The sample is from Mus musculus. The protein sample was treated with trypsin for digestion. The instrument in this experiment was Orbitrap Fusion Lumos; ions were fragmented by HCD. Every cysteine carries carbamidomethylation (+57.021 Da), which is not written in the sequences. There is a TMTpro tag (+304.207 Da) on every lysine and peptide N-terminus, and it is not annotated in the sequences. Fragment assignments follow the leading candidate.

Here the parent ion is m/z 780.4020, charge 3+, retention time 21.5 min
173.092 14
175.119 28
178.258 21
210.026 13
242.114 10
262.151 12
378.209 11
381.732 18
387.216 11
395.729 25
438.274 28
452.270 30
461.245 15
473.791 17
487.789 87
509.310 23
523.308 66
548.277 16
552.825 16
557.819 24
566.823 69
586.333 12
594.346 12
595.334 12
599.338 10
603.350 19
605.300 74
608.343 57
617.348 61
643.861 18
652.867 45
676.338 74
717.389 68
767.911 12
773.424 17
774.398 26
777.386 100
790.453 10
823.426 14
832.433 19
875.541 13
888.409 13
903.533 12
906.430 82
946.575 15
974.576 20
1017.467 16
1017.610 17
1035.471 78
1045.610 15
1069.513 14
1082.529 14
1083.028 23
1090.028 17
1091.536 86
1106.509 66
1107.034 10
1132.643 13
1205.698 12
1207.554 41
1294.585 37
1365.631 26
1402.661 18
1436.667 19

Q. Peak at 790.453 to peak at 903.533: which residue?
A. With a residue mass of 113.084, leucine or isoleucine (L/I) matches the gap of 113.080.

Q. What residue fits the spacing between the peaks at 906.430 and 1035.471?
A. For a gap of 129.041, the match is glutamate (E), with residue mass 129.043.

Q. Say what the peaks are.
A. 777.386 y(8) | 487.789 b(7)(2+) | 906.430 y(9) | 1035.471 y(10) | 605.300 y(6) | 676.338 y(7) | 566.823 b(9)(2+) | 717.389 b(12)(2+) | 1106.509 y(11) | 523.308 b(8)(2+) | 617.348 b(10)(2+) | 608.343 b(10)-H2O(2+) | 652.867 b(11)(2+) | 1207.554 y(12) | 1294.585 y(13) | 452.270 b(6)(2+) | 175.119 y(1) | 774.398 p-H2O(3+) | 1365.631 y(14) | 395.729 b(5)(2+) | 557.819 b(9)-H2O(2+) | 974.576 b(7) | 1436.667 y(15) | 832.433 b(14)(2+) | 643.861 b(11)-H2O(2+) | 1017.610 a(8) | 773.424 b(5)-NH3 | 1017.467 y(10)-H2O | 548.277 y(5) | 461.245 y(4) | 946.575 a(7) | 1045.610 b(8) | 173.092 internal TA | 823.426 b(14)-H2O(2+) | 1132.643 b(9) | 875.541 a(6) | 262.151 y(2) | 903.533 b(6) | 387.216 b(5)-NH3(2+) | 790.453 b(5)

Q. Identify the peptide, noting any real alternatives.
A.
  RAGNSLAASTAEETAGSAQSR | firm

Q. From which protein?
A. Laminin subunit beta-2 (Lamb2, Q61292), residues 1675 to 1695.

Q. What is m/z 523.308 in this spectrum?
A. The peak at m/z 523.308 comes from b(8)(2+), that is, the first 8 residues (RAGNSLAA), charge 2+.

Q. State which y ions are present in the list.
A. y1, y2, y4, y5, y6, y7, y8, y9, y10, y11, y12, y13, y14 and y15.

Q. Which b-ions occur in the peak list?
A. b5, b6, b7, b8, b9, b10, b11, b12 and b14.